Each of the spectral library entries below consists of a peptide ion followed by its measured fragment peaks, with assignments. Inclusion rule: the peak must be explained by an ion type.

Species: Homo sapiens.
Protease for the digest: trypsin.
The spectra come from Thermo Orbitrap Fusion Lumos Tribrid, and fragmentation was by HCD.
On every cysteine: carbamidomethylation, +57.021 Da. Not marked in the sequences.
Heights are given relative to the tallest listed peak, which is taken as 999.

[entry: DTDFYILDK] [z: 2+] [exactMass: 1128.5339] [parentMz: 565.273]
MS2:
84.081 = 52 (imm(K-17))
86.096 = 999 (imm(L/I))
120.080 = 352 (imm(F))
129.102 = 53 (y1-18)
136.075 = 240 (imm(Y))
147.112 = 76 (y1)
189.086 = 149 (a2)
199.071 = 100 (b2-18)
262.139 = 87 (y2)
314.098 = 55 (b3-18)
375.223 = 126 (y3)
426.164 = 71 (internal DFY)
488.308 = 64 (y4)
539.246 = 59 (internal DFYI)
Est. probability: 99%

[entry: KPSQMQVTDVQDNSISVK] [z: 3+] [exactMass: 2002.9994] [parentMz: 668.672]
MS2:
129.102 = 711 (y1-18)
130.086 = 175 (y1-17)
147.112 = 403 (y1)
187.108 = 313 (internal SV)
201.123 = 177 (internal VT)
226.154 = 215 (b2)
244.092 = 189 (internal QD)
313.149 = 274 (internal PSQ)
333.212 = 492 (y3)
436.727 = 163 (y8-18^2)
441.245 = 226 (b4)
444.189 = 248 (internal PSQM)
450.734 = 253 (b8^2)
572.283 = 311 (b5)
700.344 = 999 (b6)
762.401 = 821 (y7)
799.410 = 577 (b7)
873.433 = 592 (y8-17)
890.462 = 663 (y8)
1015.491 = 876 (b9)
1104.541 = 269 (y10)
1205.579 = 247 (y11)
Est. probability: 99%

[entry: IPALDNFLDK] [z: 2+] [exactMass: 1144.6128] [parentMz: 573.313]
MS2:
84.080 = 114 (imm(K-17))
86.096 = 999 (imm(L/I))
120.080 = 101 (imm(F))
129.102 = 147 (y1-18)
130.086 = 129 (y1-17)
141.102 = 538 (internal PA-28)
147.112 = 187 (y1)
169.097 = 474 (internal PA)
183.148 = 158 (a2)
211.144 = 118 (b2)
230.076 = 70 (internal DN)
244.128 = 62 (y2-18)
262.139 = 295 (y2)
282.181 = 156 (b3)
343.158 = 62 (internal LDN)
375.223 = 195 (y3)
377.145 = 110 (internal DNF)
397.208 = 173 (internal PALD)
490.229 = 104 (internal LDNF)
511.251 = 59 (internal PALDN)
516.771 = 636 (y9^2)
522.292 = 103 (y4)
636.334 = 202 (y5)
658.318 = 122 (internal PALDNF)
751.362 = 261 (y6)
864.446 = 386 (y7)
935.483 = 376 (y8)
1032.536 = 88 (y9)
Est. probability: 99%

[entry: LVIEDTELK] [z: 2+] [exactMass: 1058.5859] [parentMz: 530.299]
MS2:
84.044 = 58 (imm(E-18))
84.081 = 77 (imm(K-17))
86.096 = 999 (imm(L/I))
102.055 = 52 (imm(E))
129.102 = 108 (y1-18)
130.086 = 58 (y1-17)
147.112 = 140 (y1)
185.164 = 811 (a2)
213.159 = 249 (b2)
215.138 = 161 (internal IE-28)
243.133 = 56 (internal IE)
260.197 = 170 (y2)
328.113 = 93 (internal EDT-18)
346.122 = 62 (internal EDT)
459.209 = 56 (internal IEDT)
475.167 = 66 (internal EDTE)
490.288 = 102 (y4)
605.312 = 99 (y5)
734.355 = 184 (y6)
847.438 = 225 (y7)
Est. probability: 99%

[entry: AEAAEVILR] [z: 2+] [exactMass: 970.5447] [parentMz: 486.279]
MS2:
84.044 = 379 (imm(E-18))
86.096 = 999 (imm(L/I))
102.055 = 509 (imm(E))
173.092 = 733 (a2)
175.118 = 223 (y1)
201.086 = 641 (b2)
272.124 = 245 (b3)
288.202 = 122 (y2)
371.195 = 83 (internal AAEV)
401.287 = 128 (y3)
500.356 = 300 (y4)
629.395 = 247 (y5)
700.435 = 290 (y6)
771.471 = 416 (y7)
Est. probability: 99%